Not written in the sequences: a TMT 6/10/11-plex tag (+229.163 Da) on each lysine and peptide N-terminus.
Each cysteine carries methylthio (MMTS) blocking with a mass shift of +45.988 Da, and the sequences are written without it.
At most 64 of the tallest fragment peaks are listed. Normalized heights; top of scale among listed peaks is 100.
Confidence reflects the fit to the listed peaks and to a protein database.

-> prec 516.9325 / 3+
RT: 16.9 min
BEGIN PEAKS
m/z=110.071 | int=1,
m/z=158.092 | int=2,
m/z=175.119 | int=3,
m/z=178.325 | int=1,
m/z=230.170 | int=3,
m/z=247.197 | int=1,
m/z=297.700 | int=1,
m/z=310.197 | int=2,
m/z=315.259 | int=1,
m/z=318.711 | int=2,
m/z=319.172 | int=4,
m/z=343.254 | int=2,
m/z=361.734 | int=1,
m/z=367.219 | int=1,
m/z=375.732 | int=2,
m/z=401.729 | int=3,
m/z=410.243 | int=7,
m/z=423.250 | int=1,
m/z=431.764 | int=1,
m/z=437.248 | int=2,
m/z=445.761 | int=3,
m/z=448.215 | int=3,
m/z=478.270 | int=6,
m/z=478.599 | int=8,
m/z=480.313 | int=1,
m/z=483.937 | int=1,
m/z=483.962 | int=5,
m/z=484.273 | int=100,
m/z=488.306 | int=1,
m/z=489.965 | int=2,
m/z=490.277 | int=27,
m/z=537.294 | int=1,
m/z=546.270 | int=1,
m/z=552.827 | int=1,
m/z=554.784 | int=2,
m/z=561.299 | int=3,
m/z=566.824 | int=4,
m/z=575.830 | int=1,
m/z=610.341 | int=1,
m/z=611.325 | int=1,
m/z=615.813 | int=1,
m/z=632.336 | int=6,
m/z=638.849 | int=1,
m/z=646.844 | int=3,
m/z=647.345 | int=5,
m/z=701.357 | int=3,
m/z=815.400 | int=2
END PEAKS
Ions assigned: y1 175.119; y3 319.172; y4 448.215; y5 561.299; y6 632.336; b1 343.254; b2 480.313; b3²⁺ 318.711; b4²⁺ 375.732; b8²⁺ 615.813; y1-NH3 158.092; y7-H3PO4 701.357; y8-H3PO4 815.400; y10-H3PO4²⁺ 554.784; b3-NH3²⁺ 310.197; b4-NH3²⁺ 367.219; b5-H3PO4²⁺ 410.243; b6-H3PO4²⁺ 445.761; b8-H3PO4²⁺ 566.824; b9-H3PO4²⁺ 610.341; b10-H3PO4²⁺ 638.849; a1 315.259; parent-H3PO4³⁺ 484.273; immonium H 110.071; cleaved tag 230.170
Suggested sequence: IHRNS(+79.97)AIESGR
ID confidence: 99%
Elemental formula: C58[13C]4H107N21[15N]O22P
Precursor mass error: -1.0 ppm
Share of listed intensity explained: 68%
Backbone bonds with an ion: 9 of 10
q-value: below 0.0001
Protein: Myeloid leukemia factor 1 (Mlf1, Q9QWV4)
Protein positions: 236-246
Taxon: Mus musculus
Observed mass: 1547.776 Da
Stretches of unproven order: S9-G10

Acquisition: Organism of origin: Mus musculus. Digestion enzyme: trypsin. Run on Orbitrap Fusion Lumos.